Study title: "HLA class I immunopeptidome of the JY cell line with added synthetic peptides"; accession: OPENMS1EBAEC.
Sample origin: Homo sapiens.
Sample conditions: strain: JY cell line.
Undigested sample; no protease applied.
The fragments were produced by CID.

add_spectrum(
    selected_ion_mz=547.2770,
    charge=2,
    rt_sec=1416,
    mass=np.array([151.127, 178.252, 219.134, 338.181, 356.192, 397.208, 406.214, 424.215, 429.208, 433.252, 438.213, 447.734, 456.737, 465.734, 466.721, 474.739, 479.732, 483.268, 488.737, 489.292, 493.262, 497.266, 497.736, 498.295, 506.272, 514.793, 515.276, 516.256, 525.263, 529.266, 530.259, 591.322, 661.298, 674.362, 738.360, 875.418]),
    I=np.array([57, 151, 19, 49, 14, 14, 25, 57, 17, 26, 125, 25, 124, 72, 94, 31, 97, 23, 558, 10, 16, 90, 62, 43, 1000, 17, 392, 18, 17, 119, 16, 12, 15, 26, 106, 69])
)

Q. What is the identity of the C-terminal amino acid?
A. Valine (V)

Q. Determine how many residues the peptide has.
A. It contains 9 residues.

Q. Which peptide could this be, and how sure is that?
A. RLYTGM[+15.9949]HTV (0.99)

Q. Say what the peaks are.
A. y2 = 219.134, y3-H2O = 338.181, y3 = 356.192, b7-H2O++ = 429.208, b3 = 433.252, b7++ = 438.213, b8-H2O++ = 479.732, b8++ = 488.737, parent-CH4SO++ = 515.276, b5 = 591.322, y6 = 661.298, b6-CH4SO = 674.362, b6 = 738.360, b7 = 875.418

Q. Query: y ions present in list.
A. y2, y3 and y6.

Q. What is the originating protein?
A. Sphingosine-1-phosphate phosphatase 2 (SGPP2, Q8IWX5), residues 207 to 215.

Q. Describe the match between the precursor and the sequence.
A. theoretical_mz=547.2766; error=+0.8 ppm.